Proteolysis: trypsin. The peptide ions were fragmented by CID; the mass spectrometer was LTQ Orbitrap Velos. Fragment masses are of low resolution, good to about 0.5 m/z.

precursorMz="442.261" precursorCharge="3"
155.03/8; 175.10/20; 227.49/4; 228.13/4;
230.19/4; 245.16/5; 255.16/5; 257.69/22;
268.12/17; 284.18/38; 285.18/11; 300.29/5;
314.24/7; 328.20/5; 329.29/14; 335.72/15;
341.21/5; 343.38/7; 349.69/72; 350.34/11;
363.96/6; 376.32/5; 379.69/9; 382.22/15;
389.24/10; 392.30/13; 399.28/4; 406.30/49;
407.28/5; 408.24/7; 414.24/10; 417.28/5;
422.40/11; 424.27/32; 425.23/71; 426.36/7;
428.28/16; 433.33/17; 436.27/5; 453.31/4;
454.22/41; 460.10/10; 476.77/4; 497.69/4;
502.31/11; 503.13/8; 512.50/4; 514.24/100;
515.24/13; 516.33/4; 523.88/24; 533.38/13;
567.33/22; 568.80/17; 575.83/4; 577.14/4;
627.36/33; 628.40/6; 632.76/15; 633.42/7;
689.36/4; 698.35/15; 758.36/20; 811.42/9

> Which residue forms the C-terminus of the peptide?
That is arginine (R).

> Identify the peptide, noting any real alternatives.
(tmt)-SHLMLPLER
P(correct): 99%

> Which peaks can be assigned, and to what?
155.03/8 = ?; 175.10/20 = y1; 227.49/4 = ?; 228.13/4 = ?;
230.19/4 = ?; 245.16/5 = ?; 255.16/5 = ?; 257.69/22 = y4^2;
268.12/17 = ?; 284.18/38 = b3^2; 285.18/11 = ?; 300.29/5 = ?;
314.24/7 = y5^2; 328.20/5 = ?; 329.29/14 = ?; 335.72/15 = ?;
341.21/5 = ?; 343.38/7 = ?; 349.69/72 = b4^2; 350.34/11 = ?;
363.96/6 = ?; 376.32/5 = ?; 379.69/9 = y6^2; 382.22/15 = ?;
389.24/10 = ?; 392.30/13 = ?; 399.28/4 = y3-18; 406.30/49 = b5^2;
407.28/5 = ?; 408.24/7 = ?; 414.24/10 = ?; 417.28/5 = y3;
422.40/11 = ?; 424.27/32 = ?; 425.23/71 = ?; 426.36/7 = ?;
428.28/16 = ?; 433.33/17 = ?; 436.27/5 = ?; 453.31/4 = ?;
454.22/41 = b2; 460.10/10 = ?; 476.77/4 = ?; 497.69/4 = ?;
502.31/11 = b7-18^2; 503.13/8 = ?; 512.50/4 = ?; 514.24/100 = y4;
515.24/13 = y4 M+1; 516.33/4 = ?; 523.88/24 = ?; 533.38/13 = ?;
567.33/22 = b3; 568.80/17 = ?; 575.83/4 = b8^2; 577.14/4 = ?;
627.36/33 = y5; 628.40/6 = y5 M+1; 632.76/15 = ?; 633.42/7 = ?;
689.36/4 = ?; 698.35/15 = b4; 758.36/20 = y6; 811.42/9 = b5